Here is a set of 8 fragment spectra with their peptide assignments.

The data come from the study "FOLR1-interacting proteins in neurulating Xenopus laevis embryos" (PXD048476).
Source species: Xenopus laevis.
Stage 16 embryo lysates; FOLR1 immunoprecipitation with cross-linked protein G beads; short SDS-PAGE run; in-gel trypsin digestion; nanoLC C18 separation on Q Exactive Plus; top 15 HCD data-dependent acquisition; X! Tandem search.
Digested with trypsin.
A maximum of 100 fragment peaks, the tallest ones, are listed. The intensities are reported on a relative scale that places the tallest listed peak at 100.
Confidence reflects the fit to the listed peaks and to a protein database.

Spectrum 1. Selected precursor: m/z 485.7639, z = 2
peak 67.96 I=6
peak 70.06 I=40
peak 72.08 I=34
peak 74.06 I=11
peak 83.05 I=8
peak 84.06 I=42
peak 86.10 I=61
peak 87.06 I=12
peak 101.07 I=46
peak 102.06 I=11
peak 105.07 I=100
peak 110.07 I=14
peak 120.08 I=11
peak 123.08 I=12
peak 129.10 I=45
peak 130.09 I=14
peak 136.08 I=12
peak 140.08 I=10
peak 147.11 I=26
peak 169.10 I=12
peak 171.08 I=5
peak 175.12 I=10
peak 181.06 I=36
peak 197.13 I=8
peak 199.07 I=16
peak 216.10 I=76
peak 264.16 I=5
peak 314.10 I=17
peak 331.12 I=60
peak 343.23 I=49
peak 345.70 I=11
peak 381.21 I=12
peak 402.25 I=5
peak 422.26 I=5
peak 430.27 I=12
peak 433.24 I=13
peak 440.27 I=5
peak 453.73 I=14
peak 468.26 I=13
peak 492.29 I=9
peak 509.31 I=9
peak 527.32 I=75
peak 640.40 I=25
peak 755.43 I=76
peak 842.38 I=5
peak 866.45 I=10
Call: SQDLPSPVK - almost certain, 99%
Bond coverage: 6 of 8
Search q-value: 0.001
Peak annotations: immonium V = 72.08 | immonium L/I = 86.10 | immonium Q = 101.07 | y1-H2O = 129.10 | y1-NH3 = 130.09 | y1 = 147.11 | int(PV) = 197.13 | b2-NH3 = 199.07 | b2 = 216.10 | y5++ = 264.16 | b3-NH3 = 314.10 | b3 = 331.12 | y3 = 343.23 | int(PSPV) = 381.21 | y4 = 430.27 | y8-H2O++ = 433.24 | y5-H2O = 509.31 | y5 = 527.32 | y6 = 640.40 | y7 = 755.43

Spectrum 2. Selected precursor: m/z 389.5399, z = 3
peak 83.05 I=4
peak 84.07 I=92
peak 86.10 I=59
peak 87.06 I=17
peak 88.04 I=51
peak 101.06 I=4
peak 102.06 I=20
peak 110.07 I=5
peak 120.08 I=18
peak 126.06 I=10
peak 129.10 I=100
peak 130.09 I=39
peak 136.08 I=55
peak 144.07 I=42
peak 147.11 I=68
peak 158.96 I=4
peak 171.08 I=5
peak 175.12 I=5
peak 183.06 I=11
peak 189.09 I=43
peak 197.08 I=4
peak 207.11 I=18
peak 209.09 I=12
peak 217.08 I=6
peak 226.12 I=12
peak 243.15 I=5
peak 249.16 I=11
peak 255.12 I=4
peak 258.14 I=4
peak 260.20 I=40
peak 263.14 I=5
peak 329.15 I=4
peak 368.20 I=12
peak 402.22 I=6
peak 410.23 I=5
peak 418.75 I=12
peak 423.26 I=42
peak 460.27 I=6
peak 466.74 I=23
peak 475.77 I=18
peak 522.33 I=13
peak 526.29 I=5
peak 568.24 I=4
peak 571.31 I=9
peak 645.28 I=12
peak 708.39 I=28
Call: DTNKGEVYLK - almost certain, 99%
Bond coverage: 8 of 9
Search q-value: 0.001
Peak annotations: immonium L/I = 86.10 | immonium N = 87.06 | a1 = 88.04 | immonium E = 102.06 | y1-NH3 = 130.09 | immonium Y = 136.08 | y1 = 147.11 | a2 = 189.09 | b2 = 217.08 | int(NK) = 243.15 | y2 = 260.20 | int(VY) = 263.14 | y7-NH3++ = 410.23 | y7++ = 418.75 | y3 = 423.26 | y8++ = 475.77 | y4 = 522.33 | y9++ = 526.29 | b6 = 645.28 | y6 = 708.39

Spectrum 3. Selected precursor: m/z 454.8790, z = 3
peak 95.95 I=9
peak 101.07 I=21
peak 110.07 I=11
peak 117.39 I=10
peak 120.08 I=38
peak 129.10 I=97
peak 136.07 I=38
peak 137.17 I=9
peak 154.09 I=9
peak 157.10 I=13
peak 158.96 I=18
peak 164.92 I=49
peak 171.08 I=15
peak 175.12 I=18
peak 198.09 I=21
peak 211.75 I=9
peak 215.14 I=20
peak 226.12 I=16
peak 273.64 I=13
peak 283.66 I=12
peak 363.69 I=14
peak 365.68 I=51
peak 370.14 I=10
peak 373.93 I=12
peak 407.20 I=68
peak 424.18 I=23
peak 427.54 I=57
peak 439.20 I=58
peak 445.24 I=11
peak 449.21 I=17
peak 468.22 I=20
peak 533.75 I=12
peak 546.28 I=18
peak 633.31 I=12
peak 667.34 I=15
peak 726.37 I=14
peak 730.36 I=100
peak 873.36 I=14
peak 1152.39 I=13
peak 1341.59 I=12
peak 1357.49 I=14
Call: QSNGVM[Oxidation]PSHFSR - highly likely, 90%
Bond coverage: 5 of 11
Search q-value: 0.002
Peak annotations: a1 = 101.07 | immonium H = 110.07 | immonium F = 120.08 | int(GV-CO) = 129.10 | int(GV) = 157.10 | y1 = 175.12 | b2-H2O = 198.09 | y4++ = 273.64 | y6++ = 365.68 | y7-CH4SO++ = 407.20 | y7++ = 439.20 | parent-NH3+++ = 449.21 | b5-H2O = 468.22 | y4 = 546.28 | y5 = 633.31 | y6 = 730.36

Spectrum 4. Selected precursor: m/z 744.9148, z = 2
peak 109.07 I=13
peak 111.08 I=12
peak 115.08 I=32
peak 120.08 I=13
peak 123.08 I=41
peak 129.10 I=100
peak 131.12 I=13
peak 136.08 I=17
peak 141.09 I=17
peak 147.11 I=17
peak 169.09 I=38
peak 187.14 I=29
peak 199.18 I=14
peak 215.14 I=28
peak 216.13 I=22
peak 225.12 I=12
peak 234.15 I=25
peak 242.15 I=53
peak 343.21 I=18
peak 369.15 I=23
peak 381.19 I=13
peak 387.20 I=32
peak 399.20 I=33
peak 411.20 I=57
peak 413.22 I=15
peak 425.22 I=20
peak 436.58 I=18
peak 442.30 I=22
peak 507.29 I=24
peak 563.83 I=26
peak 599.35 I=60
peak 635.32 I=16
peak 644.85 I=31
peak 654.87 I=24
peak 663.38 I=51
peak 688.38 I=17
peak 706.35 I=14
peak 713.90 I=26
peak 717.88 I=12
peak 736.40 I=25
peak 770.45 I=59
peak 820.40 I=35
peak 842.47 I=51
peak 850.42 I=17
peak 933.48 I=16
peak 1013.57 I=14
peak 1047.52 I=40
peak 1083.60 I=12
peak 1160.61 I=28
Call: LSKLNINAC[Carbamidomethyl]LQSK - almost certain, 99%
Bond coverage: 10 of 12
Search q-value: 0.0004
Peak annotations: y1-H2O = 129.10 | y1 = 147.11 | y2-H2O = 216.13 | y2 = 234.15 | b4 = 442.30 | y5 = 635.32 | y11++ = 644.85 | y12++ = 688.38 | y6 = 706.35 | parent-NH3++ = 736.40 | y7 = 820.40 | y8 = 933.48 | y9 = 1047.52 | y10 = 1160.61

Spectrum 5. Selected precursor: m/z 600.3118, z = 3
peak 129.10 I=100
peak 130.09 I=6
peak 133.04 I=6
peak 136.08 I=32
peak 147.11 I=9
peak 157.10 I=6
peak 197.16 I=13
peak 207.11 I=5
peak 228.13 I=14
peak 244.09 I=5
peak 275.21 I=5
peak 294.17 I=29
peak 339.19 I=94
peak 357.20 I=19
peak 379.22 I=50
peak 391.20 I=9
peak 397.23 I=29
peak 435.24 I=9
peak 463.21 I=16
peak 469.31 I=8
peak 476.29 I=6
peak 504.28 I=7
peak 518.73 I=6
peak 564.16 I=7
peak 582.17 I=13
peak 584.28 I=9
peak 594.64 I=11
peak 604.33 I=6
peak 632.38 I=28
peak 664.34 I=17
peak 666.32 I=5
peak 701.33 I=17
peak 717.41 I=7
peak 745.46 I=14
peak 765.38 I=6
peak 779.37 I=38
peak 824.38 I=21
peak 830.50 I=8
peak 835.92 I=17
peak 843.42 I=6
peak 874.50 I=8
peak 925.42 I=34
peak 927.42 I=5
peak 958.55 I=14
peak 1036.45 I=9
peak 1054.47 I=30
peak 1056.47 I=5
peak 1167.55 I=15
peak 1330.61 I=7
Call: KIGVAYLETC[Carbamidomethyl]TQC[Carbamidomethyl]KK - almost certain, 99%
Bond coverage: 12 of 14
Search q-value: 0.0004
Peak annotations: y1-H2O = 129.10 | y1-NH3 = 130.09 | immonium C(cam) = 133.04 | immonium Y = 136.08 | y1 = 147.11 | int(GV) = 157.10 | int(GVA) = 228.13 | y2 = 275.21 | int(GVAY) = 391.20 | y3 = 435.24 | y7++ = 463.21 | b5 = 469.31 | y8-H2O++ = 518.73 | y9++ = 584.28 | parent-NH3+++ = 594.64 | b6 = 632.38 | y5 = 664.34 | y11++ = 701.33 | b7 = 745.46 | y13++ = 779.37 | y6 = 824.38 | y14++ = 835.92 | b8 = 874.50 | y7 = 925.42 | y8-H2O = 1036.45 | y8 = 1054.47 | y9 = 1167.55 | y10 = 1330.61

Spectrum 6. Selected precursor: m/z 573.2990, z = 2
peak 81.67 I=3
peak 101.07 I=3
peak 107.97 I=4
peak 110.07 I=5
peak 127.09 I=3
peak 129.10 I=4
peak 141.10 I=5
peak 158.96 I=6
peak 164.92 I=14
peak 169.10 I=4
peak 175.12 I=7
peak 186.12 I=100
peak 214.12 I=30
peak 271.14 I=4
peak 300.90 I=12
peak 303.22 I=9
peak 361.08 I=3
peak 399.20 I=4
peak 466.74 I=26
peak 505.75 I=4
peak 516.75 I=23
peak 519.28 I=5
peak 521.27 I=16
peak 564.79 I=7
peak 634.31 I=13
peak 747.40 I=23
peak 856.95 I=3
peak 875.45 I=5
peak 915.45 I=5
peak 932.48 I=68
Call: NVGQLDSEKR - almost certain, 99%
Bond coverage: 7 of 9
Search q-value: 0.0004
Peak annotations: immonium Q = 101.07 | y1 = 175.12 | a2 = 186.12 | b2 = 214.12 | b3 = 271.14 | y2 = 303.22 | b4 = 399.20 | y8++ = 466.74 | y4 = 519.28 | parent-NH3++ = 564.79 | y5 = 634.31 | y6 = 747.40 | y7 = 875.45 | y8-NH3 = 915.45 | y8 = 932.48

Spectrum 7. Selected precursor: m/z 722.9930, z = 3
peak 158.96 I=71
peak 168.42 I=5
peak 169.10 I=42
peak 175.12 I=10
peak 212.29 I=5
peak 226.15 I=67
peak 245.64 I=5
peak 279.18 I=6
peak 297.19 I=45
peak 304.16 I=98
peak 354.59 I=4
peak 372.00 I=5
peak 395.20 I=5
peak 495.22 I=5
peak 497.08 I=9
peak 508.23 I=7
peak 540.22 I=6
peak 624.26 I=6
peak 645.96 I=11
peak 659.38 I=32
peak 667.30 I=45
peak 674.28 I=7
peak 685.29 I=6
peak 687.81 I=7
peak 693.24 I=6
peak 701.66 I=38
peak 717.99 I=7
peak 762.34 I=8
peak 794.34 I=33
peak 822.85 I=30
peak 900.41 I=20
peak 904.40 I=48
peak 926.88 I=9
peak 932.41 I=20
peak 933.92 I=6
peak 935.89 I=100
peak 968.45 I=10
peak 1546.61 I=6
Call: APKPEGPGGPGGSHM[Oxidation]GGGFGDER - highly likely, 90%
Bond coverage: 6 of 22
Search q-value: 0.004
Peak annotations: b2 = 169.10 | y1 = 175.12 | int(PK) = 226.15 | b3-H2O = 279.18 | b3 = 297.19 | y2 = 304.16 | int(PEGPGG) = 495.22 | y20+++ = 624.26 | parent-CH4SO+++ = 701.66 | y8 = 794.34 | y18++ = 822.85 | y20-H2O++ = 926.88 | b21++ = 932.41 | y20++ = 935.89

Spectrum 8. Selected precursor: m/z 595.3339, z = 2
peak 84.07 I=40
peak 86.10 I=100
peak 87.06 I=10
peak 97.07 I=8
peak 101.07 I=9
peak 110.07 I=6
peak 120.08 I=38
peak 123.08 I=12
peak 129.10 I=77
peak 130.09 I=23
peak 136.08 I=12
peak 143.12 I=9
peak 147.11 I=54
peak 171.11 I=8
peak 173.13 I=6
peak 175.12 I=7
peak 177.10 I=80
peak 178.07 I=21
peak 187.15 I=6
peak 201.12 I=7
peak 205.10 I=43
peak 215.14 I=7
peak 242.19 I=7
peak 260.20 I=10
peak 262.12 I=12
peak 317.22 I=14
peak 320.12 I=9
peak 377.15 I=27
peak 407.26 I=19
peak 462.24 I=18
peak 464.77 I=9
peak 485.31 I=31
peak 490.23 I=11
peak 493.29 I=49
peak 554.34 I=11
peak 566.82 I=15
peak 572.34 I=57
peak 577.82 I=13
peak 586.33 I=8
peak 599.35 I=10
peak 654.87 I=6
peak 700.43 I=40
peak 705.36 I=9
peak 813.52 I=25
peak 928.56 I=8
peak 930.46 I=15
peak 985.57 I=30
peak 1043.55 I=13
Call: GFGDLKSPAGLK - almost certain, 99%
Bond coverage: 10 of 11
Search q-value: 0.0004
Peak annotations: immonium L/I = 86.10 | immonium F = 120.08 | y1-H2O = 129.10 | y1-NH3 = 130.09 | int(GL-CO) = 143.12 | y1 = 147.11 | int(GL) = 171.11 | a2 = 177.10 | b2 = 205.10 | y2-H2O = 242.19 | y2 = 260.20 | b3 = 262.12 | y3 = 317.22 | int(FGD) = 320.12 | b4 = 377.15 | y8++ = 407.26 | a5 = 462.24 | y9++ = 464.77 | y5 = 485.31 | b5 = 490.23 | y10++ = 493.29 | y6-H2O = 554.34 | y11++ = 566.82 | y6 = 572.34 | parent-H2O++ = 586.33 | y7 = 700.43 | b7 = 705.36 | y8 = 813.52 | y9 = 928.56 | b10 = 930.46 | y10 = 985.57 | b11 = 1043.55